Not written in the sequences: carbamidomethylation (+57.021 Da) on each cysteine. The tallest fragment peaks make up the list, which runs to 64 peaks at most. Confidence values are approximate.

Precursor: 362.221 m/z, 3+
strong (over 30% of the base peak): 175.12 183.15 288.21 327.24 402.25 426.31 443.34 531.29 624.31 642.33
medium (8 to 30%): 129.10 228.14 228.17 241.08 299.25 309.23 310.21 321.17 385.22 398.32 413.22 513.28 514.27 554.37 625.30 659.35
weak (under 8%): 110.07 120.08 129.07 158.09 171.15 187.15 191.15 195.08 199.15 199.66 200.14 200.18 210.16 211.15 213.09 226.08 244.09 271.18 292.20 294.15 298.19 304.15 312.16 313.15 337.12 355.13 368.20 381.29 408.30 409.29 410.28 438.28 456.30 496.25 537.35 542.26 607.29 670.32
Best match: KVVVQENLR (confidence 0.99)
Formula: C47H85N15O14
Theoretical neutral mass: 1083.6400 Da
Bonds covered: 7 of 8
Organism: Homo sapiens
Neutral mass: 1083.641 Da
Order not shown by the fragments: K1-V2
Fragment assignments: 158.09 is y1-NH3+ | 171.15 is internal VV-CO | 175.12 is y1+ | 199.15 is internal VV | 200.14 is internal VQ-CO | 200.18 is a2+ | 210.16 is b2-H2O+ | 211.15 is b2-NH3+ | 226.08 is internal EN-H2O | 228.14 is internal VQ | 228.17 is b2+ | 244.09 is internal EN | 271.18 is y2-NH3+ | 288.21 is y2+ | 299.25 is a3+ | 309.23 is b3-H2O+ | 321.17 is y5-H2O++ | 327.24 is b3+ | 385.22 is y3-NH3+ | 398.32 is a4+ | 402.25 is y3+ | 408.30 is b4-H2O+ | 409.29 is b4-NH3+ | 426.31 is b4+ | 513.28 is y4-H2O+ | 531.29 is y4+ | 537.35 is b5-NH3+ | 554.37 is b5+ | 642.33 is y5-NH3+ | 659.35 is y5+

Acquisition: The sample was obtained from Homo sapiens. The spectra were recorded with HCD fragmentation.